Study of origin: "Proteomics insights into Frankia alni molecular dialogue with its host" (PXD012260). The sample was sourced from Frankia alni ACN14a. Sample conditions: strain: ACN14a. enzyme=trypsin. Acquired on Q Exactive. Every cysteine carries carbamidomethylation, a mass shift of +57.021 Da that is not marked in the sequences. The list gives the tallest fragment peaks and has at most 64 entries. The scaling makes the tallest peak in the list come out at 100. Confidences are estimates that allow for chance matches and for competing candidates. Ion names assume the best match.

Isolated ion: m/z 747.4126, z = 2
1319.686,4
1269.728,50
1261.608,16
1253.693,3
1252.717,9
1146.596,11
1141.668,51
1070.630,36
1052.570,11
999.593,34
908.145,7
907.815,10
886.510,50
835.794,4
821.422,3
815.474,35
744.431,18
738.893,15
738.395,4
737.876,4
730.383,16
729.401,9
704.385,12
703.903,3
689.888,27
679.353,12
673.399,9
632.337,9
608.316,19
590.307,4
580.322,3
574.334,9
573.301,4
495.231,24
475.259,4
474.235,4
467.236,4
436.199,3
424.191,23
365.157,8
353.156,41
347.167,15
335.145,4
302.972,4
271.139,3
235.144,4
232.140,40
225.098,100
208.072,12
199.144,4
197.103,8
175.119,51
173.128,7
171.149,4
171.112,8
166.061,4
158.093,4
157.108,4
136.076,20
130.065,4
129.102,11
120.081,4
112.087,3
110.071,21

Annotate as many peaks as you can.
110.07: immonium H | 112.09: immonium R-NH3 | 157.11: y1-H2O | 158.09: y1-NH3 | 171.11: internal-AV | 171.15: internal-VV-CO | 175.12: y1 | 197.10: a2 | 199.14: internal-VV | 225.10: b2 | 271.14: internal-QAA | 335.15: b3-H2O | 353.16: b3 | 424.19: b4 | 467.24: a5 | 475.26: y5 | 495.23: b5 | 574.33: y6 | 580.32: a6 | 590.31: b6-H2O | 608.32: b6 | 673.40: y7 | 679.35: b7 | 703.90: y15 2+ | 738.89: precursor-NH3 2+ | 744.43: y8 | 815.47: y9 | 821.42: b9 | 886.51: y10 | 999.59: y11 | 1070.63: y12 | 1141.67: y13 | 1269.73: y14

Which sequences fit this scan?
SHQAALAAAVVSAAAR
Chance of being right: 0.99
Also possible: n/a

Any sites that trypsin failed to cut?
No missed cleavages.

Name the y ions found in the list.
y1, y5, y6, y7, y8, y9, y10, y11, y12, y13, y14 and y15.

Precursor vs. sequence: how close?
m/z (calc) = 747.4128; error = -0.3 ppm.

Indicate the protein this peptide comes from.
TetR-family transcriptional regulator (FRAAL3566, Q0RJV1), residues 160 to 175.